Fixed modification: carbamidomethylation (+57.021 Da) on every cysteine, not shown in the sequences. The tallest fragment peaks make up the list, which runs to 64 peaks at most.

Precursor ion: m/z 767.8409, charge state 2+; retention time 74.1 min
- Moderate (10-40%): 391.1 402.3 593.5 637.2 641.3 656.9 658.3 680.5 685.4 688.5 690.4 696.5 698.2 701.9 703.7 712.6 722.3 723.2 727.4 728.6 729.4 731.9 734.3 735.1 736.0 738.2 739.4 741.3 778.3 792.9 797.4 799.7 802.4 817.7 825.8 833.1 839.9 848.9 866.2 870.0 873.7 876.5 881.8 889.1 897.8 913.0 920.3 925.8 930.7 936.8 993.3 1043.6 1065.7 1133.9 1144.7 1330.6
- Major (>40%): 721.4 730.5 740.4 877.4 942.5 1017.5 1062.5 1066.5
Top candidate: DNATAGQVGQTTWEG
Certainty: 99%
Other candidates: n/a
PTMs: none
Chemical formula: C63H95N19O26
Calculated monoisotopic mass: 1533.6696 Da
Precursor mass error: -1.5 ppm
Protein: Small ribosomal subunit protein uS2B (rps002, Q9P546)
Organism: Schizosaccharomyces pombe
Order not shown by the fragments: D1-T4, G6-Q7, E14-G15
Fragment assignments: 391.1 (y3), 402.3 (b4), 641.3 (b7-17), 658.3 (b7), 721.4 (y6), 722.3 (y6 isotope), 739.4 (b8-18), 740.4 (b8-17), 741.3 (b8-17 isotope), 778.3 (y7), 797.4 (b9-17), 877.4 (y8), 942.5 (b10), 1043.6 (b11), 1062.5 (y10), 1144.7 (b12), 1330.6 (b13)

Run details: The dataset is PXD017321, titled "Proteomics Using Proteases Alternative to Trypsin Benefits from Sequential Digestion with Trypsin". Source species: Schizosaccharomyces pombe OY26. The study compares proteases alternative to trypsin (elastase, AspN, GluC, chymotrypsin, proteinase K), alone or in sequential digestion with trypsin, for protein identification and sequence coverage in fission yeast whole cell lysates. The runs deposited here are replicate digests of one lysate with AspN or GluC. The sample: strain: oy26; material: whole cell lysate; extract: in-gel digest with AspN. Proteolysis was carried out with Asp-N. How were the spectra acquired? On LTQ Orbitrap Elite, using CID. Expect fragment mass errors of up to 0.5 m/z.